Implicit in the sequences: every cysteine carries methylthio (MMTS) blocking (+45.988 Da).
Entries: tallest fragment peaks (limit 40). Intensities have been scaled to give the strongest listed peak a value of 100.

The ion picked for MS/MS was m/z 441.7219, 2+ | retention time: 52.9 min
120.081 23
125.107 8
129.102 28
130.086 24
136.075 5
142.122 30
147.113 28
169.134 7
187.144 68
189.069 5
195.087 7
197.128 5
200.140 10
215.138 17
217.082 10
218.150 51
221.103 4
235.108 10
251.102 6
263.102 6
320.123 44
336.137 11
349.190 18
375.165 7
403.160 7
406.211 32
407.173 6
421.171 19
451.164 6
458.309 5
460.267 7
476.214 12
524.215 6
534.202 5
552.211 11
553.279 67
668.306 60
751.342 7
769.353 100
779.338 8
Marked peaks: 147.113: y1 | 218.150: y2 | 349.190: y3 | 406.211: y4 | 553.279: y5 | 668.306: y6 | 769.353: y7 | 215.138: b2 | 129.102: y1-H2O | 130.086: y1-NH3 | 200.140: y2-H2O | 751.342: y7-H2O | 197.128: b2-H2O | 187.144: a2 | 189.069: GM internal | 217.082: TD internal | 235.108: DF-CO internal | 263.102: DF internal | 320.123: DFG internal | 336.137: FGM internal | 407.173: FGMA internal | 421.171: TDFG internal | 451.164: DFGM internal | 120.081: F immonium
Likeliest peptide: ITDFGMAK (prob. 0.99)
Modifications: none | Monoisotopic mass: 881.4317 Da | Share of listed intensity explained: 83% | Backbone bonds with an ion: 7 of 7 | Observed mass: 881.429 Da

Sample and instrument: The sample under study is from Marchantia polymorpha. Cleaved with trypsin. The spectra come from Orbitrap Exploris 480, and fragmentation was by HCD.